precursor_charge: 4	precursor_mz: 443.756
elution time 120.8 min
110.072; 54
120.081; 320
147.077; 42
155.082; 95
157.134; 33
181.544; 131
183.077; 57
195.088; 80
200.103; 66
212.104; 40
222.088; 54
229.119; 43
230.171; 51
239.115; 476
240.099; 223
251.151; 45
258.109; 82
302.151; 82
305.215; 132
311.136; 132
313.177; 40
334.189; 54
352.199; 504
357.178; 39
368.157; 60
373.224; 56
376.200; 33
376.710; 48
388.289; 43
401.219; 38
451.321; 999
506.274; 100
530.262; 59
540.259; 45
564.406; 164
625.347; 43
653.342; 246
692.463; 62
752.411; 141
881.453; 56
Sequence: THLPGFVEQAGALK[+304.2071]
Probability: 0.99
Modified residues: a TMTpro tag on K14
Calculated monoisotopic mass: 1770.9953 Da
Bonds covered: 9 of 13
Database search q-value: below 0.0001
Neutral mass: 1770.995 Da
Residues the ladder does not order: T1-H2, P4-G5, Q9-A10, G11-A12
Assignments:
110.072; 54 <Imm-H>
120.081; 320 <Imm-F>
147.077; 42 <?>
155.082; 95 <internal PG>
157.134; 33 <?>
181.544; 131 <?>
183.077; 57 <?>
195.088; 80 <?>
200.103; 66 <internal QA>
212.104; 40 <?>
222.088; 54 <?>
229.119; 43 <internal VE>
230.171; 51 <?>
239.115; 476 <b2>
240.099; 223 <internal EQ-H2O>
251.151; 45 <internal HL>
258.109; 82 <internal EQ>
302.151; 82 <internal PGF>
305.215; 132 <tag ion>
311.136; 132 <?>
313.177; 40 <?>
334.189; 54 <b3-H2O>
352.199; 504 <b3>
357.178; 39 <internal VEQ>
368.157; 60 <?>
373.224; 56 <?>
376.200; 33 <?>
376.710; 48 <b7++>
388.289; 43 <?>
401.219; 38 <internal PGFV>
451.321; 999 <y1>
506.274; 100 <b5>
530.262; 59 <internal PGFVE>
540.259; 45 <?>
564.406; 164 <y2>
625.347; 43 <a6>
653.342; 246 <b6>
692.463; 62 <y4>
752.411; 141 <b7>
881.453; 56 <b8>

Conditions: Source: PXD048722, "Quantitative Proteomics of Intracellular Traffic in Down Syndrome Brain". The sample material stems from Mus musculus. The study asks whether chronic fluoxetine treatment in young adulthood changes the synaptic proteome of the cerebral cortex in the Ts65Dn Down syndrome mouse model compared with euploid littermates. Male trisomic and euploid mice received fluoxetine or water from 28 to 88 days of age (4 per group), and synaptic fractions were compared by multiplexed quantitative proteomics. The sample: strain: Ts65Dn x B6C3F1 offspring; material: cerebral cortex synaptic fraction; extract: Triton-insoluble synaptic fraction. enzyme=trypsin. The peptides were measured on Orbitrap Fusion.